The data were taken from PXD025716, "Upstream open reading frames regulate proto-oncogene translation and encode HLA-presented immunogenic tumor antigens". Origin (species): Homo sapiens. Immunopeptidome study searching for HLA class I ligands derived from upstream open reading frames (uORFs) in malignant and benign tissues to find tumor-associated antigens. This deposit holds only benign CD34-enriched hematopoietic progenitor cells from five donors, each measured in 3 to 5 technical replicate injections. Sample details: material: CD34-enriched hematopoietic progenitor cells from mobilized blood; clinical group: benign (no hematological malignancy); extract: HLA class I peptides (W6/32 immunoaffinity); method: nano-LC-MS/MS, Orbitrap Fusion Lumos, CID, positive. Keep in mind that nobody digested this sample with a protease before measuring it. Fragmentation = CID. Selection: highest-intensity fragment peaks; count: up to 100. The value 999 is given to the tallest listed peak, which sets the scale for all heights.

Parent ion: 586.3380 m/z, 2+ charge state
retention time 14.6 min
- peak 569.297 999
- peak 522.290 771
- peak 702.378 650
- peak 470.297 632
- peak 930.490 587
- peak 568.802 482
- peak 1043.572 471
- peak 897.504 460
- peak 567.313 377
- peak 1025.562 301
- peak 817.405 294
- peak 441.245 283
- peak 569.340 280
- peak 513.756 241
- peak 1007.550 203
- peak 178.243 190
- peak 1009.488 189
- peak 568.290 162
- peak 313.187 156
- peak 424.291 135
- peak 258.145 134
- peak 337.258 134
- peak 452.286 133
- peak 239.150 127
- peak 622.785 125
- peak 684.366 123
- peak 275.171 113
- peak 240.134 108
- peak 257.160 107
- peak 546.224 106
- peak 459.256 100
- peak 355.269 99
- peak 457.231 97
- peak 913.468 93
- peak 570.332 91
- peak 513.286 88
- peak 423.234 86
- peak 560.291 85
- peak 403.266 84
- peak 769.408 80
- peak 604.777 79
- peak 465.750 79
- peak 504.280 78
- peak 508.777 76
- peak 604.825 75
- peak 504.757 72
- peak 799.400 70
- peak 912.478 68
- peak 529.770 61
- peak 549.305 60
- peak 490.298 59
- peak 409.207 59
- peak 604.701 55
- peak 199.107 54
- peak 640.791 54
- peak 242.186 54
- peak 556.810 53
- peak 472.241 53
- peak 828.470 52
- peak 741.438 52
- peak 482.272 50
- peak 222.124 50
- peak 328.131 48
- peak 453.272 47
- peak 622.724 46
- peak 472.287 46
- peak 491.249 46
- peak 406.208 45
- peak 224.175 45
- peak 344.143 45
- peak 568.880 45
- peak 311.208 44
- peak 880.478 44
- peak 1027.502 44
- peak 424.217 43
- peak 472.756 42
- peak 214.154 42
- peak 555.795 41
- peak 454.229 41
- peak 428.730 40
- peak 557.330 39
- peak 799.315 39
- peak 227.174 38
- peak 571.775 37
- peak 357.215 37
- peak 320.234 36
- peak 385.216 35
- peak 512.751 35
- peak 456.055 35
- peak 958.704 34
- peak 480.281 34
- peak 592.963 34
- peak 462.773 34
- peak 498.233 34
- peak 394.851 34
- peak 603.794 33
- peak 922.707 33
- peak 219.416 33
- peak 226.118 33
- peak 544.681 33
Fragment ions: 275.171: y2 +QK; 403.266: y3 +K; 490.298: y4 +S; 702.378: y6 +DP; 817.405: y7 +D; 409.207: y7 2+; 930.490: y8 +L; 465.750: y8 2+; 1043.572: y9 +L; 522.290: y9 2+; 242.186: b2 +KL; 355.269: b3 +L; 470.297: b4 +D; 769.408: b7 +DPS; 897.504: b8 +K; 1025.562: b9 +Q; 513.286: b9 2+; 257.160: y2-H2O; 258.145: y2-NH3; 472.287: y4-H2O; 569.340: y5-H2O; 684.366: y6-H2O; 799.400: y7-H2O; 912.478: y8-H2O; 913.468: y8-NH3; 457.231: y8-NH3 2+; 224.175: b2-H2O; 337.258: b3-H2O; 452.286: b4-H2O; 453.272: b4-NH3; 567.313: b5-H2O; 880.478: b8-NH3; 1007.550: b9-H2O; 504.280: b9-H2O 2+; 227.174: int. LL; 313.187: int. PSK; 344.143: int. LDD; 441.245: int. PSKQ
Ranking:
1) KLLDDPSKQK, probability 99%
Elemental formula: C51H90N14O17
Monoisotopic mass: 1170.6608 Da
Error: +0.5 ppm
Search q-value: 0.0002
Neutral mass: 1170.661 Da
Residues whose order the peaks leave open: D5-P6